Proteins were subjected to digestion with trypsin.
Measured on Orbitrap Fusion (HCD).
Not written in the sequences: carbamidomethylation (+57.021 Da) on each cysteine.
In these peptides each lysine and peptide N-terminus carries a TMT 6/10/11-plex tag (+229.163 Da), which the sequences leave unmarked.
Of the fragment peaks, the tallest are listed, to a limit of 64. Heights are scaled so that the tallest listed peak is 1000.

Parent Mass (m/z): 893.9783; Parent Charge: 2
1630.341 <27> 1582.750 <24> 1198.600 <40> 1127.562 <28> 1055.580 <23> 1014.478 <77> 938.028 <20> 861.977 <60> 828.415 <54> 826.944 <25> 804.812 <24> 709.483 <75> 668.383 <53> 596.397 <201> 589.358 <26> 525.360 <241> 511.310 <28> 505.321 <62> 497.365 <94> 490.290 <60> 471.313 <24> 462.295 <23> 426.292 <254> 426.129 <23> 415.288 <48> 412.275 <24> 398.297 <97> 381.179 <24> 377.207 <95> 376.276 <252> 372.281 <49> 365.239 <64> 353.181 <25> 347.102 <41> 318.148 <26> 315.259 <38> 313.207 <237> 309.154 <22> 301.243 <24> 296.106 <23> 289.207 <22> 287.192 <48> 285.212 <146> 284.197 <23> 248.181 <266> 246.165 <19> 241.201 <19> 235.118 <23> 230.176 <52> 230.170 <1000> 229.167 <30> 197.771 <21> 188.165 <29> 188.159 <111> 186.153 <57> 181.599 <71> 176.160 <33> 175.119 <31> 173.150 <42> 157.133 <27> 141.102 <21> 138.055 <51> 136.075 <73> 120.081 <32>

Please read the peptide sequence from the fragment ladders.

From precursor m/z 893.9783 and charge 2+, the neutral mass comes to 1785.942 Da.

y ions, from the C-terminus, starting at water plus a proton (19.018):
y1 376.276: +357.258 = K(+229.16)
y2 505.321: +129.045 = E
y3 668.383: +163.062 = Y
y4 828.415: +160.032 = C(+57.02)
y? 1014.478: +186.063 = maybe W, or A + D, or E + G; order not shown
y? 1127.562: +113.084 = L/I
y? 1198.600: +71.038 = A
From the final y ion to the full peptide (MH+): 588.35 = a stretch of undetermined residues

The b series goes from the N-terminus, and its starting value is a proton (1.007):
b1 377.207: +376.200 = M(+15.99) with the terminal +229.16
b2 490.290: +113.083 = L/I
b3 589.358: +99.068 = V

Combined: M(ox)LVAL{186.063}CYEK. These steps give only the mass of each gap. Leu and Ile weigh the same, so both are written L.

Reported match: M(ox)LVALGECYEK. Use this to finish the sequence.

186.063: GE, 186.064 by calculation
Calculated mass 1785.941 Da; observed 1785.942 Da.

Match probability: 0.99
Labelled peaks: y1 = 376.276 | y2 = 505.321 | y3 = 668.383 | y4 = 828.415 | y6 = 1014.478 | y7 = 1127.562 | y8 = 1198.600 | b1 = 377.207 | b2 = 490.290 | b3 = 589.358 | b2-CH4SO = 426.292 | b3-CH4SO = 525.360 | b4-CH4SO = 596.397 | b5-CH4SO = 709.483 | b8-CH4SO = 1055.580 | a2 = 462.295 | prec-CH4SO++ = 861.977 | immonium Y = 136.075 | tag ion = 230.170